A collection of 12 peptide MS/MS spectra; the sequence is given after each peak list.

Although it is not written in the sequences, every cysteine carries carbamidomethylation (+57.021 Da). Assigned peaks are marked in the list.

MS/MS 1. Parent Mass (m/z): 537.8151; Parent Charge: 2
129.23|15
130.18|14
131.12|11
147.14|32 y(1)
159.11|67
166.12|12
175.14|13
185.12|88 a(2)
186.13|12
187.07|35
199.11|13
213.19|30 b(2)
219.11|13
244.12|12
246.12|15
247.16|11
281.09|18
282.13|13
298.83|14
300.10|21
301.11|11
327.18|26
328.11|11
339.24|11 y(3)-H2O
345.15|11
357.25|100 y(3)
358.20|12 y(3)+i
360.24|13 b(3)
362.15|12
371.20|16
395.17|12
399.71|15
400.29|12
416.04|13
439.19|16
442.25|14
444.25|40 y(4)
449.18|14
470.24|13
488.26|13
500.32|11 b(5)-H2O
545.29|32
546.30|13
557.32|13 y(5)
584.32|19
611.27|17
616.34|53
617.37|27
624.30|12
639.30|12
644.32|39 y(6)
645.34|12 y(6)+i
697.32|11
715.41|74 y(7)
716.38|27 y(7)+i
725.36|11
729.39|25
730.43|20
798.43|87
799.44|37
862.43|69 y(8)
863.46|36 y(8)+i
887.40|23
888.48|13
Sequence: LVM[Oxidation]ASLSPLK
Reliability: 99%
Modified residues: oxidation on M3; Molecular formula: C48H87N11O14S; Monoisotopic mass: 1073.6155 Da

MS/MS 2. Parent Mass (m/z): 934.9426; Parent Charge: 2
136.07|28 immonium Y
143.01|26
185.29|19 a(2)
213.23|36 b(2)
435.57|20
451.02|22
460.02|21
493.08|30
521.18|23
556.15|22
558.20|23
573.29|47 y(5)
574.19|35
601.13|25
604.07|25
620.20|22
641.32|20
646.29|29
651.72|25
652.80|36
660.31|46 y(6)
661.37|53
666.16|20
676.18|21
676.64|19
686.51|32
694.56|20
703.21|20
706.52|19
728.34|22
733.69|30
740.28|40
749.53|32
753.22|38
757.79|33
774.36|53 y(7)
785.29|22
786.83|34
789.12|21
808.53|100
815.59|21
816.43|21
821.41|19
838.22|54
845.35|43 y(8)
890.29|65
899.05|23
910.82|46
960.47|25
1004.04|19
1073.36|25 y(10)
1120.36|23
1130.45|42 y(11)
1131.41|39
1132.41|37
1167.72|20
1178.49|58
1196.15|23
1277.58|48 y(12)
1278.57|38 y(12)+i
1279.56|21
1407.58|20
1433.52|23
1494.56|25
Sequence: LVYSEFGNNANSPATER
Reliability: 99%
Modified residues: none; Molecular formula: C80H121N23O29; Monoisotopic mass: 1867.8701 Da

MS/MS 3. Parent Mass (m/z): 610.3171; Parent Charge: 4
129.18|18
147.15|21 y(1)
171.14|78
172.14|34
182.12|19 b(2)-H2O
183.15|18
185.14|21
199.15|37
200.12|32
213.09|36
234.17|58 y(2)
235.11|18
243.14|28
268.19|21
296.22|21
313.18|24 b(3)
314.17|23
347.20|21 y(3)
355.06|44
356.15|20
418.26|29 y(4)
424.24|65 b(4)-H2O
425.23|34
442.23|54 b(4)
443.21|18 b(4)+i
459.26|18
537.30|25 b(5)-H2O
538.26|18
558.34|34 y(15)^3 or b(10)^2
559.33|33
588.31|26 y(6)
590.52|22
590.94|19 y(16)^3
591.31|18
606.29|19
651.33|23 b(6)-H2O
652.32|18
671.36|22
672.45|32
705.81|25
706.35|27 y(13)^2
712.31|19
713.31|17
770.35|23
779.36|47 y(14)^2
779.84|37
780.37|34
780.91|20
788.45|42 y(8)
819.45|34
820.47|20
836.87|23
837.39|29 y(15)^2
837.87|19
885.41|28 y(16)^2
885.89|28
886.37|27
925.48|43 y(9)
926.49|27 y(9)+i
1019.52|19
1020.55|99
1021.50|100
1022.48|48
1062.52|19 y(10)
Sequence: QAIELNPDFSNFHHSLGLALSK
Reliability: 99%
Modified residues: none; Molecular formula: C110H168N30O33; Monoisotopic mass: 2437.2390 Da

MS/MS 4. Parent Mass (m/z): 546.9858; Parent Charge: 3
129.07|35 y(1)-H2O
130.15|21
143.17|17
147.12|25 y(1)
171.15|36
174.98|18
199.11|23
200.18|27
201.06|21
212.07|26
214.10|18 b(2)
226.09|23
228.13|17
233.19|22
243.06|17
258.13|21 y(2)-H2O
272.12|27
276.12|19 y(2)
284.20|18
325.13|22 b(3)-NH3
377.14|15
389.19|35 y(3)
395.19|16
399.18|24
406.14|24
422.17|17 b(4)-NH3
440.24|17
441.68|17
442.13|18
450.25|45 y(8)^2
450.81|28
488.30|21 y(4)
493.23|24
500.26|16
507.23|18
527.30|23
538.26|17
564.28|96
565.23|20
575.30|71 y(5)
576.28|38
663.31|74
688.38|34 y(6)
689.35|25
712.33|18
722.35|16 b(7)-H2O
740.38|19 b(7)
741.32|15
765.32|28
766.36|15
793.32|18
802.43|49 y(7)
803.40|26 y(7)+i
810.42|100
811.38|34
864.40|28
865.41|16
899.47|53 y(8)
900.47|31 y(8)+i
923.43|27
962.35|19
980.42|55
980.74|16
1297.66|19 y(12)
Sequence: VNKPTLSPNLSVLEK
Reliability: 99%
Modified residues: none; Molecular formula: C73H127N19O23; Monoisotopic mass: 1637.9352 Da

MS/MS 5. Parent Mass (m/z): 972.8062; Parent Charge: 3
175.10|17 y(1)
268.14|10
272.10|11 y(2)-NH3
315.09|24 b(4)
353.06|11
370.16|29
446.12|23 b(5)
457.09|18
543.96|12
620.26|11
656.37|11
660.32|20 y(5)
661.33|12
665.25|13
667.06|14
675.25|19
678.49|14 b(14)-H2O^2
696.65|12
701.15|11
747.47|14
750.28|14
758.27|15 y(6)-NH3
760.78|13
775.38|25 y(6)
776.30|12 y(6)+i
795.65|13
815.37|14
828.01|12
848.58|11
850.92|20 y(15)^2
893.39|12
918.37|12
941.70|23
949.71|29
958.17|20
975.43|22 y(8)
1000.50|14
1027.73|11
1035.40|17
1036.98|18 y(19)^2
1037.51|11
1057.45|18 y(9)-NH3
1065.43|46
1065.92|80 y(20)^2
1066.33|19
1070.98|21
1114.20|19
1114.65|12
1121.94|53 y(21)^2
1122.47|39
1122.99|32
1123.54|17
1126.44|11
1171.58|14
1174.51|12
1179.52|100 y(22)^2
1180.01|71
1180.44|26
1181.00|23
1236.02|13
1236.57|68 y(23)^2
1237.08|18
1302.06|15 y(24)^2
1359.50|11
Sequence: AGADMIDIGGQSTRPGSEVVSIDEELNR
Reliability: 90%
Modified residues: none; Molecular formula: C119H198N36O47S; Monoisotopic mass: 2915.3931 Da

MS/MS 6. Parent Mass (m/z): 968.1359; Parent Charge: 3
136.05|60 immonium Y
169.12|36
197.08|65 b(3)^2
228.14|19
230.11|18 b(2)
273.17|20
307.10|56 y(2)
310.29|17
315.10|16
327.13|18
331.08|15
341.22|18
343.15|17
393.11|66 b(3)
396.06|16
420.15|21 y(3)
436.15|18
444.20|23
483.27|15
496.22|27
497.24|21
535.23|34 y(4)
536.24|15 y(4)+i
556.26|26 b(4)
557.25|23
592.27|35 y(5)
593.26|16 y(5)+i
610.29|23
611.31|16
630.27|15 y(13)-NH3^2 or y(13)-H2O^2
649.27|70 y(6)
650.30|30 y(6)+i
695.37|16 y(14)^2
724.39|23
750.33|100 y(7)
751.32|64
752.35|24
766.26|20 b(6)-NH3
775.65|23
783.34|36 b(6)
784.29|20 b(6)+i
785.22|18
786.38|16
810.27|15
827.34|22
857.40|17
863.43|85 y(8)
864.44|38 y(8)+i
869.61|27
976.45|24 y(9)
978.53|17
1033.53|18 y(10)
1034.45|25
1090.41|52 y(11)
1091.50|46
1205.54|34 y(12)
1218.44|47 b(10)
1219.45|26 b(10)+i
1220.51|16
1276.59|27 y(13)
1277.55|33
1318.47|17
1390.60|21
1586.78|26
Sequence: NDYYQVTGNYVPVIADGGLITGGDICK
Reliability: 99%
Modified residues: only the fixed ones; Molecular formula: C128H196N32O43S; Monoisotopic mass: 2901.3855 Da

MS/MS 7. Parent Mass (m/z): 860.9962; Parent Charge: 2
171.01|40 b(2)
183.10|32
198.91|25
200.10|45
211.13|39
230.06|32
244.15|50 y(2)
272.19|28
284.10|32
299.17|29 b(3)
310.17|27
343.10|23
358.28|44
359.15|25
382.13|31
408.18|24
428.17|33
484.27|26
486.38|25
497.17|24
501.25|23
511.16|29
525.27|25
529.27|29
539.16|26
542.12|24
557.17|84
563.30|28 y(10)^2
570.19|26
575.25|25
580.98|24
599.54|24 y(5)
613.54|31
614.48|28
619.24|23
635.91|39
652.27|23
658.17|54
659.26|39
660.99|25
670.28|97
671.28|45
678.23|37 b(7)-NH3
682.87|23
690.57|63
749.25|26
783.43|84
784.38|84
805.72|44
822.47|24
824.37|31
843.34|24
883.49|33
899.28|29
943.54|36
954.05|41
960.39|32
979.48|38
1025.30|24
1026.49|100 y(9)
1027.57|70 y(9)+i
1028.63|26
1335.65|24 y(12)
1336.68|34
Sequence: VAQSPIVPTTQEIIPK
Reliability: 90%
Modified residues: none; Molecular formula: C78H133N19O24; Monoisotopic mass: 1719.9771 Da

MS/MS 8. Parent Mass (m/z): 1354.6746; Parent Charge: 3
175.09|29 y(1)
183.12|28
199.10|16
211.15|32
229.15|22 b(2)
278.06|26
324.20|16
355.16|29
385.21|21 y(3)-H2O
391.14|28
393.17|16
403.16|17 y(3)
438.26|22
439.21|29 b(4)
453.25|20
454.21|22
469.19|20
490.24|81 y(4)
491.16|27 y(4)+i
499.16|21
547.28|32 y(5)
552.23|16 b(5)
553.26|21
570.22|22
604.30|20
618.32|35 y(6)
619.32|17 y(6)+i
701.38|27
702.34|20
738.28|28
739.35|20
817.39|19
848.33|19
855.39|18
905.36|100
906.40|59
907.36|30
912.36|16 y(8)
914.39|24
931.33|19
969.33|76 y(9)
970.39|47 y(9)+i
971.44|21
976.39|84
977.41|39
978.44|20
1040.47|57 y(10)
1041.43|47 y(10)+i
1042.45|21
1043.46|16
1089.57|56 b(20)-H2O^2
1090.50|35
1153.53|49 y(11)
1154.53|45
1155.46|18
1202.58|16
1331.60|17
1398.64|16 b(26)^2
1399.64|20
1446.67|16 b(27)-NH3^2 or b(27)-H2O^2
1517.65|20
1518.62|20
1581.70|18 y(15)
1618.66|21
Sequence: EVPILNTYDNPEKIPTADNASVVADEILAGFM[Oxidation]AGSIDR
Reliability: 90%
Modified residues: oxidation on M32; Molecular formula: C177H281N45O62S; Monoisotopic mass: 4060.9939 Da

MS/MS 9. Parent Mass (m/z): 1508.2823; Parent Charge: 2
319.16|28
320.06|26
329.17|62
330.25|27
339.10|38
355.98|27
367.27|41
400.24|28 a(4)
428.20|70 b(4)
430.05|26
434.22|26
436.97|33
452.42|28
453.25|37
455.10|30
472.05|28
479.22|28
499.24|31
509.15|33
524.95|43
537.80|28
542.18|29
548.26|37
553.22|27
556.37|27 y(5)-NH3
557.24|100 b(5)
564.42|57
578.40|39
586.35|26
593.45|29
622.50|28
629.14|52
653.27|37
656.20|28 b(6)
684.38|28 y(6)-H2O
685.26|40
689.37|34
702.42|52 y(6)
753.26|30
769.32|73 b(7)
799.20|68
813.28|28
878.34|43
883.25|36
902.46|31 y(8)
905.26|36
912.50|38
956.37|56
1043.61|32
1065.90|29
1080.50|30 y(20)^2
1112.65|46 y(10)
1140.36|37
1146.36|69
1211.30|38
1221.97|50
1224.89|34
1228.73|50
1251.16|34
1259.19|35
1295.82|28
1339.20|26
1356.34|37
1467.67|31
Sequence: DIAQEVISTLGNNGTFENPIVTEVVDLK
Reliability: 90%
Modified residues: none; Molecular formula: C132H215N33O47; Monoisotopic mass: 3014.5448 Da

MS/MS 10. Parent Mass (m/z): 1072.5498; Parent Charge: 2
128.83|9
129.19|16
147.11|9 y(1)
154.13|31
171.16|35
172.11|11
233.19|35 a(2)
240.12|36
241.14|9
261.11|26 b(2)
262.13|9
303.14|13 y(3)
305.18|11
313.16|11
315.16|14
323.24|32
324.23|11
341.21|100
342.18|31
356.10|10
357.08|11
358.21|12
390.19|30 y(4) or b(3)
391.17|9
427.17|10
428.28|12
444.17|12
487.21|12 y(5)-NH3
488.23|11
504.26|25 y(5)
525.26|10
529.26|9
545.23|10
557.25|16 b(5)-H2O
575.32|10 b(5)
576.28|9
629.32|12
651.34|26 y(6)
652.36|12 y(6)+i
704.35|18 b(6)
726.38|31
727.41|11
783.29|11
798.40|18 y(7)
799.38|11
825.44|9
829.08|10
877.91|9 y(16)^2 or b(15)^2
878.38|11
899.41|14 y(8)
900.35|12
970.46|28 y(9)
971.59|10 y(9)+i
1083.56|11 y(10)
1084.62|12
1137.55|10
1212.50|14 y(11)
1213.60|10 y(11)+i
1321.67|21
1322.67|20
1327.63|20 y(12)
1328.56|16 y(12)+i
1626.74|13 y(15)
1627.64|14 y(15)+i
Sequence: FLEKGEIDELATFFNSGVK
Reliability: 99%
Modified residues: none; Molecular formula: C99H150N22O31; Monoisotopic mass: 2143.0837 Da

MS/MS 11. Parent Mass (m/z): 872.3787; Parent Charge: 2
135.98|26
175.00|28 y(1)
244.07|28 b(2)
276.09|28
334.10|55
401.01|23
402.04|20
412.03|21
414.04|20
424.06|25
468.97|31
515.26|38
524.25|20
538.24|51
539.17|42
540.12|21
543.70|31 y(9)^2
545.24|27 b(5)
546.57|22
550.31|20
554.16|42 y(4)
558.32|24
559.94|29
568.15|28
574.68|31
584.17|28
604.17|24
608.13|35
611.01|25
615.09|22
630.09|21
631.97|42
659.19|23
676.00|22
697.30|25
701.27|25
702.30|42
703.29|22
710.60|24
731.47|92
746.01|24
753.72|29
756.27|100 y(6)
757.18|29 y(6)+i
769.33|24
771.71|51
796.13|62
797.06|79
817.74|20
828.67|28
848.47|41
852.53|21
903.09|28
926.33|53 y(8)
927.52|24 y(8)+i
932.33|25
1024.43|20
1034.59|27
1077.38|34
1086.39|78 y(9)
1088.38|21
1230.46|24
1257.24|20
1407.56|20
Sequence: WGEDGICGISDNHQR
Reliability: 90%
Modified residues: only the fixed ones; Molecular formula: C71H106N24O26S; Monoisotopic mass: 1742.7431 Da

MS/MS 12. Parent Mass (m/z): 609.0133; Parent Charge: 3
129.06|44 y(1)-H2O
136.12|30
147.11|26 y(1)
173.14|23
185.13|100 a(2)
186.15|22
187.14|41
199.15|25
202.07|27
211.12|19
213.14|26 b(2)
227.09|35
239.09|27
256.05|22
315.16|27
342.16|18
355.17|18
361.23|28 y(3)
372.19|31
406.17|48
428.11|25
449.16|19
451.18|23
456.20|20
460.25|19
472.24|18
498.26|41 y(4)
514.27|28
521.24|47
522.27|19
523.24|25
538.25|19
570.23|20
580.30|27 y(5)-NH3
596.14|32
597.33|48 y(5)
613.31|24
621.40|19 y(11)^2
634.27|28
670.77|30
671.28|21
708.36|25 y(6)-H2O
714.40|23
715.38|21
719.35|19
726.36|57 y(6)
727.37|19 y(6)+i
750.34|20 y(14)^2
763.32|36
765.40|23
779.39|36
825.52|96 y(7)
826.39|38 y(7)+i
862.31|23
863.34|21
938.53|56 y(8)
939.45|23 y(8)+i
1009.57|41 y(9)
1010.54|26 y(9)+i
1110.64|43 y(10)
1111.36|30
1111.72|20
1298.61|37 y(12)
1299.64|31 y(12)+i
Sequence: IVNSLGMTALVEVHTLK
Reliability: 99%
Modified residues: none; Molecular formula: C81H141N21O24S; Monoisotopic mass: 1824.0179 Da

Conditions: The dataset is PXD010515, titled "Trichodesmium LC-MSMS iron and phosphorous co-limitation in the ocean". Taxon: Trichodesmium erythraeum IMS101. Sample conditions: strain: IMS101. Proteins were cut into peptides with trypsin. The mass spectrometer was Orbitrap Fusion. The fragment scans are low resolution (about ±0.5 m/z).